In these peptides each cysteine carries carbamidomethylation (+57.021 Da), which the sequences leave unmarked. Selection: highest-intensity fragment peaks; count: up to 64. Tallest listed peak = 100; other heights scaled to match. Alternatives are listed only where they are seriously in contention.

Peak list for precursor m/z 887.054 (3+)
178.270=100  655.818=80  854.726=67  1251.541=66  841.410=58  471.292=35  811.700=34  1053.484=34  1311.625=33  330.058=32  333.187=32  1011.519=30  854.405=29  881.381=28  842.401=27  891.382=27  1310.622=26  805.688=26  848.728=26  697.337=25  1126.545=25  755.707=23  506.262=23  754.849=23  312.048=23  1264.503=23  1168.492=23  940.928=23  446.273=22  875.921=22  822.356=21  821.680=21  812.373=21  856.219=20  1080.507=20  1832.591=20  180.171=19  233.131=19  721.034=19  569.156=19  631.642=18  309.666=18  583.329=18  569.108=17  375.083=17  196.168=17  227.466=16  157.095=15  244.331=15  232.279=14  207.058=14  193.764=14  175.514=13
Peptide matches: unknown

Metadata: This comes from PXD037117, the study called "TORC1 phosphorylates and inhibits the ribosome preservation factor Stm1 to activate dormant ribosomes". The study covers Saccharomyces cerevisiae and Homo sapiens. Conditions of this sample: extract: phosphopeptides (Fe(III)-IMAC enrichment). The experiment used Orbitrap Fusion Lumos as its mass spectrometer.